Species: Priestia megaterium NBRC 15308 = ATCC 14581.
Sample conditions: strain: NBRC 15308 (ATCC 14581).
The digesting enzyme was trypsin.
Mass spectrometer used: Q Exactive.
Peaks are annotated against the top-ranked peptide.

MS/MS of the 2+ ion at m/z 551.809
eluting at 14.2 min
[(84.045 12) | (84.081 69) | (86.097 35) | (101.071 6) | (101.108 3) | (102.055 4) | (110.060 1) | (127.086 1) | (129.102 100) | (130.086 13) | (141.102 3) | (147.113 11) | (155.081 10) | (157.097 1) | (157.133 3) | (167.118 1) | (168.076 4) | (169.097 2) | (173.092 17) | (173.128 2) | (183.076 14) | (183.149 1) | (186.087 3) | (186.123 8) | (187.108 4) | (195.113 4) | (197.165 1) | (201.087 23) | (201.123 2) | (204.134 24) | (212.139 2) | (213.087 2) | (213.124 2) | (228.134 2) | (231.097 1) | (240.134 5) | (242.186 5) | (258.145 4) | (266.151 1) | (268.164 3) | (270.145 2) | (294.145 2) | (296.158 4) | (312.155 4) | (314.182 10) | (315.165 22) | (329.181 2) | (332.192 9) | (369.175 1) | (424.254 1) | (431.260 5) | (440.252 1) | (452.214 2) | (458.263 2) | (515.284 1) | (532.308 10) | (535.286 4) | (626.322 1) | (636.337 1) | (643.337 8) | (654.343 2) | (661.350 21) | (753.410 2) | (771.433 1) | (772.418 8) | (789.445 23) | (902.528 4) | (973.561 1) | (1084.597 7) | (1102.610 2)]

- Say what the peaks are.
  {"y1": 147.113, "y2": 204.134, "y3": 332.192, "y4": 431.260, "y5": 532.308, "y6": 661.350, "y7": 789.445, "y8": 902.528, "y9": 973.561, "b2": 201.087, "y1-H2O": 129.102, "y1-NH3": 130.086, "y2-H2O": 186.123, "y2-NH3": 187.108, "y3-H2O": 314.182, "y3-NH3": 315.165, "y5-NH3": 515.284, "y5-NH3++": 258.145, "y6-H2O": 643.337, "y7-NH3": 772.418, "b2-H2O": 183.076, "b3-H2O": 296.158, "b4-H2O": 424.254, "b6-H2O": 654.343, "b7-H2O": 753.410, "a1": 102.055, "a2": 173.092, "precursor": 1102.610, "int(TV-CO)": 173.128, "int(QG)": 186.087, "int(TV)": 201.123, "int(ET-H2O)": 213.087, "int(VQ)": 228.134, "int(ET)": 231.097, "int(IK)": 242.186, "int(TVQ)": 329.181, "int(KETV)": 458.263, "imm E-H2O": 84.045, "imm K-NH3": 84.081, "imm L/I": 86.097, "imm Q": 101.071, "imm K": 101.108}

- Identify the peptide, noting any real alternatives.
  EAIKETVQGK
How sure: confident, 99%